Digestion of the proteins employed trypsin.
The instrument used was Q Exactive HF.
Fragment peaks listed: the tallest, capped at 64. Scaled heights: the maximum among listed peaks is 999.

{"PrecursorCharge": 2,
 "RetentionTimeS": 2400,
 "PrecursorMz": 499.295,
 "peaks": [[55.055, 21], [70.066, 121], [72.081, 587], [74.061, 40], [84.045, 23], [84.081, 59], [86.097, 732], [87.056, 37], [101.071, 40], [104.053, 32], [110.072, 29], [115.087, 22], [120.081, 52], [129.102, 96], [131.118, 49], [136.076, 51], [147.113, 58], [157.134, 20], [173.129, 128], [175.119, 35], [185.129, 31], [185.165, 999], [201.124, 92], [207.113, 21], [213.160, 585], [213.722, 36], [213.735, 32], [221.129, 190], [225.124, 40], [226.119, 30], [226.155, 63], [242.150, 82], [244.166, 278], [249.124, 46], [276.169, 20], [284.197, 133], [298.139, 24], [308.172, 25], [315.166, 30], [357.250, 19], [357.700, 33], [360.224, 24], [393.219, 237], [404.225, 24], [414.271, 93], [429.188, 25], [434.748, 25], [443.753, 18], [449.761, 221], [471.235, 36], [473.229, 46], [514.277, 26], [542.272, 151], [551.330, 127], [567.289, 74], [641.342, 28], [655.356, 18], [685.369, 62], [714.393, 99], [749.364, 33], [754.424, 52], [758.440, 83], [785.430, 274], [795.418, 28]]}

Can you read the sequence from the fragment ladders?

The precursor at m/z 499.295, charge 2+, has a neutral mass of 996.575 Da.

y ions read from the C-terminal end; the starting point is water plus a proton (19.018):
y1 147.113: +128.095 = K
y2 244.166: +97.053 = P
y3 357.250: +113.084 = L/I
y4 414.271: +57.021 = G
y5 551.330: +137.059 = H
y6 714.393: +163.063 = Y
y7 785.430: +71.037 = A
Final y -> MH+: 212.15 = a gap consistent with L/I + V

b series from the N-terminal end, starting value H+ (1.007):
b2 213.160: +212.153 = a gap consistent with L/I + V
b3 284.197: +71.037 = A
b ion 641.342: +357.145 = a gap, left open
b ion 754.424: +113.082 = L/I
What remains between the final b ion and the whole peptide (MH+, less water)? 225.15 = a gap consistent with K + P

Combined: (212.153 Da)AYHGLPK. These steps give only the mass of each gap. L stands for leucine or isoleucine, which have the same mass.

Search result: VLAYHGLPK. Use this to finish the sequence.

Gap 212.153 -> VL (212.152)
Its calculated mass is 996.576 Da, and the precursor gives 996.575.

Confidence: near certain, 99%
Annotated peaks: 70.066: immonium P, 72.081: immonium V, 84.081: immonium K-NH3, 86.097: immonium L/I, 110.072: immonium H, 129.102: y1-H2O+, 136.076: immonium Y, 147.113: y1+, 157.134: internal LA-CO, 185.129: internal LA, 185.165: a2+, 213.160: b2+, 226.155: y2-H2O+, 244.166: y2+, 276.169: y5++, 284.197: b3+, 308.172: internal HGL, 357.250: y3+, 357.700: y6++, 393.219: y7++, 414.271: y4+, 429.188: internal AYHG, 449.761: y8++, 471.235: internal YHGL, 551.330: y5+, 641.342: b6+, 714.393: y6+, 754.424: b7+, 785.430: y7+